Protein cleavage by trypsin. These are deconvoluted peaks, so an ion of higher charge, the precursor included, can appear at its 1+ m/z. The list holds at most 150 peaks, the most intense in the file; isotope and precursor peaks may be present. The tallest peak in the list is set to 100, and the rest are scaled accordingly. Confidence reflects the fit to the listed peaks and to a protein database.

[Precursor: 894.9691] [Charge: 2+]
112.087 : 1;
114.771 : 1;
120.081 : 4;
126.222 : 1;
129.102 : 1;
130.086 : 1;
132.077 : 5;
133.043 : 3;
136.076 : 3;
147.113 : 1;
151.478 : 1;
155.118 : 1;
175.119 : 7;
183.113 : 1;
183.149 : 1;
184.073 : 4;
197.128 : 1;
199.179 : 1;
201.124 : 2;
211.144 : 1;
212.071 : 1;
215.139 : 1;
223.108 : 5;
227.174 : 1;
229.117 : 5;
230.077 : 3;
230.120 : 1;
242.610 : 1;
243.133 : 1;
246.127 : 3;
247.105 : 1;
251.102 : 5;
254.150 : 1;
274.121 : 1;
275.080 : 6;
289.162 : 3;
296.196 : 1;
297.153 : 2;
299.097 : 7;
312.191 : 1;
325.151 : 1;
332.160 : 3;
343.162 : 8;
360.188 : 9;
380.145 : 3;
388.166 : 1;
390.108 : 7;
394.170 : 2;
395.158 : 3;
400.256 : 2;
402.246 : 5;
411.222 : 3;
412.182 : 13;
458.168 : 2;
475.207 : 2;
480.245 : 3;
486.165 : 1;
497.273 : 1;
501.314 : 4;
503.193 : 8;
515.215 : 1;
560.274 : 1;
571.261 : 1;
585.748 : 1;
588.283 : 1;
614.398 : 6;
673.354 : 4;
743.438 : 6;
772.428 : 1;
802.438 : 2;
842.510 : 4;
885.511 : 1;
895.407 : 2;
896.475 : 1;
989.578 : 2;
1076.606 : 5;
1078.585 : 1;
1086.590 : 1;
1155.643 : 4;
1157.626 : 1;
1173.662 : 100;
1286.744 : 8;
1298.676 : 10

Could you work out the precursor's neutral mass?
Computed: 1787.924 Da. Method: (m/z − 1.00728) × 2.

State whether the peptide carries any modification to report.
Yes, record carbamidomethylation on C4.

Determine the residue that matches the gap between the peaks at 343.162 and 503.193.
The interval measures 160.031 and matches cysteine (C) with carbamidomethylation, residue mass 160.031.

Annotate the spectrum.
175.119 = y1 +R | 289.162 = y2 +N | 402.246 = y3 +L | 501.314 = y4 +V | 614.398 = y5 +L | 743.438 = y6 +E | 842.510 = y7 +V | 989.578 = y8 +F | 1076.606 = y9 +S | 1173.662 = y10 +P | 1286.744 = y11 +L | 229.117 = b2 +ID | 343.162 = b3 +N | 503.193 = b4 +C[Carbamidomethyl] | 1155.643 = y10-H2O | 325.151 = b3-H2O | 486.165 = b4-NH3 | 201.124 = a2 | 183.149 = int LP-CO | 211.144 = int LP | 215.139 = int EL-CO | 230.077 = int DN | 243.133 = int EL | 246.127 = int C[Carbamidomethyl]L-CO | 274.121 = int C[Carbamidomethyl]L | 275.080 = int NC[Carbamidomethyl] | 332.160 = int PSF | 388.166 = int NC[Carbamidomethyl]L | 390.108 = int DNC[Carbamidomethyl] | 560.274 = int PSFVE | 673.354 = int PSFVEL | 112.087 = Imm-R-NH3 | 120.081 = Imm-F | 133.043 = Imm-C(cam) | 230.120 = b2 isotope

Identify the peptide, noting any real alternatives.
#1 IDNC[Carbamidomethyl]LPSFVELVLNR - 0.99

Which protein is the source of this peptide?
Importin-7 isoform X1 (LOC118279335, A0A9R0DII1, Spodoptera frugiperda), residues 752 to 766 (not unique: other genes encoding it, 2).